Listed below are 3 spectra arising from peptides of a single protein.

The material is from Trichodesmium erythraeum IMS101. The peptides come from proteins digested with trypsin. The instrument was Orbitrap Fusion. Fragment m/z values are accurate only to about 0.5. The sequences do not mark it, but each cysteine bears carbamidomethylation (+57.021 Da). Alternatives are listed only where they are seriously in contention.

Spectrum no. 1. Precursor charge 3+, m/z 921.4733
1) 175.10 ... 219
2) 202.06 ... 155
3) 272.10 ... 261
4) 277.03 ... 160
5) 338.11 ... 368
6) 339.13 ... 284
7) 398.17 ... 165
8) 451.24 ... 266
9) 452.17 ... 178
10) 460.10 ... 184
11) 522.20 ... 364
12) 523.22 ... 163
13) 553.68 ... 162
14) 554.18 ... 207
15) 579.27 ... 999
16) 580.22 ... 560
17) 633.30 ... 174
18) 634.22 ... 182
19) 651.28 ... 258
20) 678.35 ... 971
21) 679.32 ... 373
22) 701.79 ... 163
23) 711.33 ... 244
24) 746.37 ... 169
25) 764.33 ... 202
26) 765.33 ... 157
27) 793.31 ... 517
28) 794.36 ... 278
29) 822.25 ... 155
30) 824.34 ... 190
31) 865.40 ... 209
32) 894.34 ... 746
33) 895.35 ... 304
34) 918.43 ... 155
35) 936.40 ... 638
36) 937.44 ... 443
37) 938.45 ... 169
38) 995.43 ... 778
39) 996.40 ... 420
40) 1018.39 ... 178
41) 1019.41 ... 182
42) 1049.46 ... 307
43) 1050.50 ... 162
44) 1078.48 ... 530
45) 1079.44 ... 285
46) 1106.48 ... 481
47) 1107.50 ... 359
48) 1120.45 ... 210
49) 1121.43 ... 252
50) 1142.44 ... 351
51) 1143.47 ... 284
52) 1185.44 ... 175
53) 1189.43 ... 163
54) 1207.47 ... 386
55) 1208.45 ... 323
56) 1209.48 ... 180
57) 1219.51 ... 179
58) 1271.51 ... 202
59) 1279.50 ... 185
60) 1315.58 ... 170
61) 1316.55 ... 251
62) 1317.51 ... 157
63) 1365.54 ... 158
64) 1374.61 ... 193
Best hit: LPGAPNTITALGLNSAEM[+15.9949]TTDVGAIYR, confident, 99%
Peak identities:
m/z 175.10: y1
m/z 338.11: y2
m/z 451.24: y3
m/z 522.20: y4
m/z 523.22: y4 iso1
m/z 579.27: y5
m/z 633.30: b7-18
m/z 634.22: b7-17
m/z 651.28: b7
m/z 678.35: y6
m/z 679.32: y6 iso1
m/z 701.79: b15-18^2
m/z 711.33: b15^2
m/z 746.37: b8-18 or b16^2
m/z 764.33: b8
m/z 793.31: y7
m/z 794.36: y7 iso1
m/z 865.40: b9
m/z 894.34: y8
m/z 895.35: y8 iso1
m/z 918.43: b10-18
m/z 936.40: b10
m/z 937.44: b10 iso1
m/z 995.43: y9
m/z 996.40: y9 iso1
m/z 1049.46: b11
m/z 1050.50: b11 iso1
m/z 1106.48: b12
m/z 1107.50: b12 iso1
m/z 1121.43: b23^2
m/z 1142.44: y10
m/z 1143.47: y10 iso1
m/z 1219.51: b13
m/z 1271.51: y11

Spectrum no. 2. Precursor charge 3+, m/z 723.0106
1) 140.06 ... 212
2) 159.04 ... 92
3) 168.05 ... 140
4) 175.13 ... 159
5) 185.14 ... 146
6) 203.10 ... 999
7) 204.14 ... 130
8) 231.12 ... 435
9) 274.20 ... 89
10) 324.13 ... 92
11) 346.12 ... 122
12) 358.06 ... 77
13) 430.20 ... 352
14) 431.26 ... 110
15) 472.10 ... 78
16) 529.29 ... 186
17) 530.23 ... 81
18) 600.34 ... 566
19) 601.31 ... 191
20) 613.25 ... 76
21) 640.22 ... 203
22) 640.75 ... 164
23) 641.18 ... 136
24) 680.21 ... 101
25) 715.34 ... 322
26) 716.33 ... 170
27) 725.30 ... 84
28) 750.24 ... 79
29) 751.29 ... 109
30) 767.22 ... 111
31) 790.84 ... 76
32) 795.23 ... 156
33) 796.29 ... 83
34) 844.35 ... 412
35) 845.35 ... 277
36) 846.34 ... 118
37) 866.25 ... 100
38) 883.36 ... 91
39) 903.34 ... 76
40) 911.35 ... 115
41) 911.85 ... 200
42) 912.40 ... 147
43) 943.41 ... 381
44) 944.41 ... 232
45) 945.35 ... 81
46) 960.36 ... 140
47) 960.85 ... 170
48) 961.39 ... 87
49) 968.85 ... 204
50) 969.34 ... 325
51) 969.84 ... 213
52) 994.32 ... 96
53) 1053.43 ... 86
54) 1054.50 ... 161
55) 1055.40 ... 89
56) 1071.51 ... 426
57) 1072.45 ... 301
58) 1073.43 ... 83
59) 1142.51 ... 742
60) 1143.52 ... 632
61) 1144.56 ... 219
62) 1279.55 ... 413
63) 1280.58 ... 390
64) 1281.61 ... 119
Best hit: TEDGGQNWHAQVEDAVGVVR, confident, 99%
Peak identities:
m/z 159.04: imm(W)
m/z 175.13: y1
m/z 203.10: a2
m/z 231.12: b2
m/z 274.20: y2
m/z 346.12: b3
m/z 358.06: y7^2
m/z 430.20: y4
m/z 431.26: y4 iso1
m/z 472.10: y9^2
m/z 529.29: y5
m/z 530.23: y5 iso1
m/z 600.34: y6
m/z 601.31: y6 iso1
m/z 613.25: b11^2
m/z 640.22: y12^2
m/z 715.34: y7
m/z 716.33: y7 iso1
m/z 790.84: y14^2
m/z 844.35: y8
m/z 845.35: y8 iso1
m/z 883.36: y16^2
m/z 903.34: y17-17^2
m/z 911.85: y17^2
m/z 943.41: y9
m/z 944.41: y9 iso1
m/z 969.34: y18^2
m/z 1054.50: y10-17
m/z 1055.40: y10-17 iso1
m/z 1071.51: y10
m/z 1072.45: y10 iso1
m/z 1142.51: y11
m/z 1143.52: y11 iso1
m/z 1279.55: y12
m/z 1280.58: y12 iso1

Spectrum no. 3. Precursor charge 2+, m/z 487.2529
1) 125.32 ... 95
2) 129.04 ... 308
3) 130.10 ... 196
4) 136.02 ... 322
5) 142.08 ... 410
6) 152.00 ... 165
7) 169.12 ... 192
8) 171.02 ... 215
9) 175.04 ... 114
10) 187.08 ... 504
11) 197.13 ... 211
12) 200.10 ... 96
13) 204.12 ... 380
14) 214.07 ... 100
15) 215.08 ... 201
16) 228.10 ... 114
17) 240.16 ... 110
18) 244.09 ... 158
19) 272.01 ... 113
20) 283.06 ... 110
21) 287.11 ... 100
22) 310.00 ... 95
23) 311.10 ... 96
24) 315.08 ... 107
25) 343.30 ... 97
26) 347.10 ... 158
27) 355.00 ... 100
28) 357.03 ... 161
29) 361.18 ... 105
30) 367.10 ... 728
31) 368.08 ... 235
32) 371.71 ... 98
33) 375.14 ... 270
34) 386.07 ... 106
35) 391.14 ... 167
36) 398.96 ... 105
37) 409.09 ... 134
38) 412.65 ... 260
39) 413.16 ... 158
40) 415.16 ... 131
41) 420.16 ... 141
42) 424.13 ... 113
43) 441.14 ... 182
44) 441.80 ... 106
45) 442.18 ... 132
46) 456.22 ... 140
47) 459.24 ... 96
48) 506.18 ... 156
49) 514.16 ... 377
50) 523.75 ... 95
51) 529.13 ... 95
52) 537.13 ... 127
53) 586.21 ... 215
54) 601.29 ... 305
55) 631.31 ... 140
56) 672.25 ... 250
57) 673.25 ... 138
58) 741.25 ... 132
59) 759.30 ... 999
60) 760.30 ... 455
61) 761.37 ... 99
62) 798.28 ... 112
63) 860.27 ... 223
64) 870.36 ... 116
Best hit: LTSASFYGK, confident, 99%
Peak identities:
m/z 129.04: y1-18
m/z 136.02: imm(Y)
m/z 187.08: a2
m/z 197.13: b2-18
m/z 204.12: y2
m/z 215.08: b2
m/z 367.10: y3
m/z 368.08: y3 iso1
m/z 514.16: y4
m/z 601.29: y5
m/z 672.25: y6
m/z 673.25: y6 iso1
m/z 741.25: y7-18
m/z 759.30: y7
m/z 760.30: y7 iso1
m/z 860.27: y8

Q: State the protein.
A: Photosystem II assembly protein Ycf48 (ycf48, Q10YT1).

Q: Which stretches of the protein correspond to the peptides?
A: LTSASFYGK (92-100), LPGAPNTITALGLNSAEMTTDVGAIYR (130-156), TEDGGQNWHAQVEDAVGVVR (157-176).

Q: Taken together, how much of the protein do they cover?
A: Together they cover 56 out of 337 residues (17%).